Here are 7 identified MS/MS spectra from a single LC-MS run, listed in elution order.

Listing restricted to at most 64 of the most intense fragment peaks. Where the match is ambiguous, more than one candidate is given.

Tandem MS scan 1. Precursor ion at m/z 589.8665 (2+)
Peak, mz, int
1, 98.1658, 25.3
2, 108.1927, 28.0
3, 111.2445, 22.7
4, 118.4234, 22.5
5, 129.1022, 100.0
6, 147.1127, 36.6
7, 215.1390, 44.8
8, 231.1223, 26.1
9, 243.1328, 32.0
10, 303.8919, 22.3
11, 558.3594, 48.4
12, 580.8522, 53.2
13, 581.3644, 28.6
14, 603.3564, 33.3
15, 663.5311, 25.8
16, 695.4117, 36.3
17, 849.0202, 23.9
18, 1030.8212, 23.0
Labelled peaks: {"129.10": "y1-18", "147.11": "y1", "215.14": "a2", "243.13": "b2", "558.36": "y5", "580.85": "precursor-18^2", "581.36": "precursor-17^2", "603.36": "b5-18", "695.41": "y6"}
Matches: {"EILKHPSVKK": "good, 90%"}
Modified residues: none | Theoretical neutral mass: 1177.7183 Da | Mass error: +0.1 ppm | Share of listed intensity explained: 65% | Residues whose order the peaks leave open: E1-I2, L3-K4, P6-K9

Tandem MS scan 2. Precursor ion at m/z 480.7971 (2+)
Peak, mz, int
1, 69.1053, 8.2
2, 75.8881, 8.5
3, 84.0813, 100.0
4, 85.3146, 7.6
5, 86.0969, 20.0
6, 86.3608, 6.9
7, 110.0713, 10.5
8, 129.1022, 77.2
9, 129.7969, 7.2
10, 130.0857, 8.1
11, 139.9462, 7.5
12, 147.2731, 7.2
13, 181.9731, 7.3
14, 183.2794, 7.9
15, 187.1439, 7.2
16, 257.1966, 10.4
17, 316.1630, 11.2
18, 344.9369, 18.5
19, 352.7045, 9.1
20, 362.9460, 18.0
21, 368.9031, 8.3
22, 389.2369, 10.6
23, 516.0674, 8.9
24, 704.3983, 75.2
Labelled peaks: {"84.08": "imm. K-17", "86.10": "imm. L/I", "129.10": "y1-18", "130.09": "y1-17", "257.20": "b2", "316.16": "internal-PAF", "352.70": "y6^2", "389.24": "y3", "704.40": "y6"}
Matches: {"KKPAFLEK": "good, 90%"}
Modified residues: none | Theoretical neutral mass: 959.5804 Da | Mass error: -0.8 ppm | Share of listed intensity explained: 70% | Residues whose order the peaks leave open: P3-F5, L6-K8

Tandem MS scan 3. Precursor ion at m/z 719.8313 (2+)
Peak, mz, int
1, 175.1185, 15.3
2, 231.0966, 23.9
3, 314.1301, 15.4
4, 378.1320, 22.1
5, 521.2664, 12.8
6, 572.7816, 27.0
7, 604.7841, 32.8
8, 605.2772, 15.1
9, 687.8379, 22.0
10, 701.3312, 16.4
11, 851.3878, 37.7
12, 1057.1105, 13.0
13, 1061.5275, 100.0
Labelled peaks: {"231.10": "b2", "378.13": "b3", "572.78": "y10-64^2", "604.78": "y10^2", "851.39": "y7", "1061.53": "y9"}
Matches: {"TEM[+15.9949]PISQDMKDK": "good, 90%"}
Modified residues: oxidation on M3 | Theoretical neutral mass: 1437.6480 Da | Mass error: +0.1 ppm | Share of listed intensity explained: 69% | Residues whose order the peaks leave open: T1-E2, P4-I5, S6-K12

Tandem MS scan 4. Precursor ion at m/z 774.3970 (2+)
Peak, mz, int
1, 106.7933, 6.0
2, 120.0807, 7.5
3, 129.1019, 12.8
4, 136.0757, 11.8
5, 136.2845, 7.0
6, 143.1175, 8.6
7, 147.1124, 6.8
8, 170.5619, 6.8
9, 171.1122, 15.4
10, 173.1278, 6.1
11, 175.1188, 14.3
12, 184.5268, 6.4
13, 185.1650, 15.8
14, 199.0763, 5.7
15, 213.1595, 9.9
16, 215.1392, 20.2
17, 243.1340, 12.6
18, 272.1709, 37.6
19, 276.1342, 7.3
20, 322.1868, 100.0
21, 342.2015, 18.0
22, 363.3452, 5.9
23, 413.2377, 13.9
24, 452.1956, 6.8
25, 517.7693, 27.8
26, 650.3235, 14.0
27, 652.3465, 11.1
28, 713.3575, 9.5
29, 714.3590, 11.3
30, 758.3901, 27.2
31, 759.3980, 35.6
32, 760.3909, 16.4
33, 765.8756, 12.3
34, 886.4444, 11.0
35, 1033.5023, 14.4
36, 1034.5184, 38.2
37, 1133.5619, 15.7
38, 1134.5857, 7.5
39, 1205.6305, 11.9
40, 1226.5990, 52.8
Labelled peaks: {"120.08": "imm. F", "143.12": "a2", "171.11": "b2", "175.12": "y1", "322.19": "y2", "517.77": "y9^2", "650.32": "y6", "765.88": "precursor-17^2", "1226.60": "b12"}
Matches: {"AVEVDLRDGVGDFR": "good, 90%"}
Modified residues: none | Theoretical neutral mass: 1546.7740 Da | Mass error: +3.5 ppm | Share of listed intensity explained: 37% | Residues whose order the peaks leave open: A1-V2, E3-D5, L6-D8, G9-D12
Apparently also in the isolation window: EIVAVFQPHTFTR/2 at m/z 772.91, with b2 243.13, b3 342.20, b4 413.24, y6 758.39, y7 886.44

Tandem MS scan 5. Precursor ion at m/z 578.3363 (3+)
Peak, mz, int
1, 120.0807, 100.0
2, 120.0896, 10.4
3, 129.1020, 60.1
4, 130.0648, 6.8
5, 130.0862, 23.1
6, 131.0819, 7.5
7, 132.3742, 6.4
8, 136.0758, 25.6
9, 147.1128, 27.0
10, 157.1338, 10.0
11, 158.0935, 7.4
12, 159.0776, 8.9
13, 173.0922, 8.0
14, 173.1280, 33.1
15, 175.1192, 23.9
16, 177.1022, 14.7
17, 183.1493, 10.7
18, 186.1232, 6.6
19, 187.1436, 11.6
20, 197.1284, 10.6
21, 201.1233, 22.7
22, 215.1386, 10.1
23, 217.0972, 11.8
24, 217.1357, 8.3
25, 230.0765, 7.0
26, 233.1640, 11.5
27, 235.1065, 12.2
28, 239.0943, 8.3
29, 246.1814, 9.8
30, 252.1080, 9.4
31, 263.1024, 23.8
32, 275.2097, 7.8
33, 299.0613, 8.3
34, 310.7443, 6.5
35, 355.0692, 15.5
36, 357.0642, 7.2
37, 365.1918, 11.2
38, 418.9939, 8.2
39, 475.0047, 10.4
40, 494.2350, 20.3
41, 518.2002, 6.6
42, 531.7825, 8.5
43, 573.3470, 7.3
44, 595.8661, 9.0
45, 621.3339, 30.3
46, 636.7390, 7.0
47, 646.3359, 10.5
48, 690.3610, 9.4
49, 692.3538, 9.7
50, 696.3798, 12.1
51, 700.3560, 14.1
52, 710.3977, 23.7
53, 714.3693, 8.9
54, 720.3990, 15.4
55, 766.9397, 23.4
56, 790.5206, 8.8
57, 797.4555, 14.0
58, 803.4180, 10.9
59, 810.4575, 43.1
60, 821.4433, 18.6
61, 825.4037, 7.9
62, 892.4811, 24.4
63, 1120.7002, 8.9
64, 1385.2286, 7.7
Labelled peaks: {"120.08": "imm. F", "129.10": "y1-18", "130.09": "y1-17", "147.11": "y1", "173.13": "a2", "201.12": "b2", "275.21": "y2", "595.87": "y11^2", "710.40": "y13^2", "766.94": "y14^2", "790.52": "y7", "810.46": "y15^2"}
Matches: {"ISLNDASNKALAFLKK": "good, 90%"}
Modified residues: none | Theoretical neutral mass: 1731.9883 Da | Mass error: -0.7 ppm | Share of listed intensity explained: 39% | Residues whose order the peaks leave open: N4-D5, A6-K9, A10-L14

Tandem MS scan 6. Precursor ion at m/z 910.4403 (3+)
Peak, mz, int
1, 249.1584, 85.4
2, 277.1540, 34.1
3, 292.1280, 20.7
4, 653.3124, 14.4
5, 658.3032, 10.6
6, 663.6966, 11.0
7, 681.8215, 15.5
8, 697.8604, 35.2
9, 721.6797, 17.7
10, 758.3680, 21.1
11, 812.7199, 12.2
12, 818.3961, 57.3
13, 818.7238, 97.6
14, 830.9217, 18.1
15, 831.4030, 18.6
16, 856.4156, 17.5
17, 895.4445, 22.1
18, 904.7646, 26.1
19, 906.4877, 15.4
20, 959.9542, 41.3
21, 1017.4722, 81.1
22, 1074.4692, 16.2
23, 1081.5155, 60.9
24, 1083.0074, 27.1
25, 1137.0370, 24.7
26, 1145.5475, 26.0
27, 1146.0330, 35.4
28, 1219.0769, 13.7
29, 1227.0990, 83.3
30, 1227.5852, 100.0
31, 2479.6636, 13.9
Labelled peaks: {"249.16": "a2", "277.15": "b2", "292.13": "internal-YQ", "653.31": "y5", "697.86": "y11^2", "830.92": "y13^2", "895.44": "y7", "904.76": "precursor-17^3", "959.95": "y15^2", "1017.47": "y16^2", "1081.52": "y17^2", "1137.04": "y18-17^2", "1145.55": "y18^2", "1227.10": "y19^2"}
Matches: {"YIYQKDEEHELRETLESYIDR": "good, 90%"}
Modified residues: none | Theoretical neutral mass: 2728.2980 Da | Mass error: +0.4 ppm | Share of listed intensity explained: 53% | Residues whose order the peaks leave open: Y1-I2, H9-E10, L11-T14, L15-E16, S17-R21

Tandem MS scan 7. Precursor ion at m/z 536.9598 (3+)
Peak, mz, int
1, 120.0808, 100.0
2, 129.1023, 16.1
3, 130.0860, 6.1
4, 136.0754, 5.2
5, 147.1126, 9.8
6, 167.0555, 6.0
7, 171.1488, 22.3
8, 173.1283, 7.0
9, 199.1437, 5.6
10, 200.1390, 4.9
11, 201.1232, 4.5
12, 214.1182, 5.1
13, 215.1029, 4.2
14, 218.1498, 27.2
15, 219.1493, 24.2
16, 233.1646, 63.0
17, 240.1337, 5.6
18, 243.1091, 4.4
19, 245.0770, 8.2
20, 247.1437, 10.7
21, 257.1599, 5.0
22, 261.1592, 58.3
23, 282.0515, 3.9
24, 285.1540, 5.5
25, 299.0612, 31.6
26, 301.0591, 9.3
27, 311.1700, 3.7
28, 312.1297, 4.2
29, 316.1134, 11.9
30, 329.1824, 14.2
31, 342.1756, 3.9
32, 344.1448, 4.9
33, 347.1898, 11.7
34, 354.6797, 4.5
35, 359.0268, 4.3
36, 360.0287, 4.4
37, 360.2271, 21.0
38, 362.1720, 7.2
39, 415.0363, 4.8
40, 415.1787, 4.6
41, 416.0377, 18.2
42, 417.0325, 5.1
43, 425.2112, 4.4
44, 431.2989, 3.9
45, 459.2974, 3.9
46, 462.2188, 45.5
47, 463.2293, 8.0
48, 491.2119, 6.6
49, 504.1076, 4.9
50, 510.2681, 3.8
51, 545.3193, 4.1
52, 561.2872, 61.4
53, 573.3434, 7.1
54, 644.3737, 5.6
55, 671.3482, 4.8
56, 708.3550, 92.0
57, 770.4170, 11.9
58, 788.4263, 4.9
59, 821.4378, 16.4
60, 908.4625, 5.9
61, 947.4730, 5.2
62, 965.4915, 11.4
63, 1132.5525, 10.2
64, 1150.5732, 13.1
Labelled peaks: {"120.08": "imm. F", "129.10": "y1-18", "130.09": "y1-17", "147.11": "y1", "171.15": "internal-VV-28", "199.14": "internal-VV", "200.14": "y2-18", "201.12": "y2-17", "214.12": "internal-VGG", "215.10": "internal-VD", "218.15": "y2", "219.15": "internal-FV-28", "233.16": "a2", "243.11": "internal-GGAG", "245.08": "internal-DE", "247.14": "internal-FV", "261.16": "b2", "285.15": "internal-VGGA", "316.11": "internal-DEA", "329.18": "y3-18", "344.14": "internal-VDE", "347.19": "y3", "354.68": "y6^2", "360.23": "b3", "362.17": "internal-FVD", "415.18": "internal-VDEA", "431.30": "a4", "459.30": "b4", "462.22": "y4", "491.21": "internal-FVDE", "561.29": "y5", "573.34": "b6", "644.37": "b7", "708.36": "y6", "770.42": "b9-18", "788.43": "b9", "821.44": "y7", "908.46": "y8", "947.47": "y9-18", "965.49": "y9", "1132.55": "y12-18", "1150.57": "y12"}
Matches: {"LFVVGGAGSLFVDEAK": "firm, 99%"}
Modified residues: none | Theoretical neutral mass: 1607.8559 Da | Mass error: +1.0 ppm | Share of listed intensity explained: 83% | Residues whose order the peaks leave open: L1-F2

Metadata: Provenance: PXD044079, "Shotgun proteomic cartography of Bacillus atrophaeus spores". Sample source (organism): Bacillus atrophaeus ATCC 9372. Spore proteins briefly migrated on SDS-PAGE, excised as a single band, trypsin digested, and analysed by LC-MS/MS on a Q Exactive HF. Sample details: strain: ATCC 9372; material: spores; extract: SDS-PAGE single band, trypsin digest. Digestion enzyme: trypsin. MS used: Q Exactive HF.